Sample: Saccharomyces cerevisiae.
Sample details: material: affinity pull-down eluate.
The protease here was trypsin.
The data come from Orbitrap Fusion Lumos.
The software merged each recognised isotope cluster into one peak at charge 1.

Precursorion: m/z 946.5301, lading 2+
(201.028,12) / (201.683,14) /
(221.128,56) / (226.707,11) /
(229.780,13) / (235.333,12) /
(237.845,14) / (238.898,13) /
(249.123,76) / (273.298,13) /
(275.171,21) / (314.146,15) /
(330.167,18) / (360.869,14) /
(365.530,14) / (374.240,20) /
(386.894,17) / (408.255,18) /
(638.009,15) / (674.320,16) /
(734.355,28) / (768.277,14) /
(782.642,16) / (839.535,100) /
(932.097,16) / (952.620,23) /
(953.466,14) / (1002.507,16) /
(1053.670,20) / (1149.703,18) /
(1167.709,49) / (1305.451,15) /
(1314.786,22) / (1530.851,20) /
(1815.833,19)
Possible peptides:
  TFIDTFNTLPLAAIVAGK [very strong, 99%]
PTMs: none | Formula: C89H142N20O25 | Calculated mass: 1891.0455 Da | Precursor error: +0.1 ppm | Matched intensity: 56% | Bonds covered: 9 of 17
Interpreted peaks: 221.128: a2; 249.123: b2; 275.171: y3; 330.167: internal IDT; 374.240: y4; 839.535: y9; 952.620: y10; 1053.670: y11; 1149.703: y12-18; 1167.709: y12; 1314.786: y13; 1530.851: y15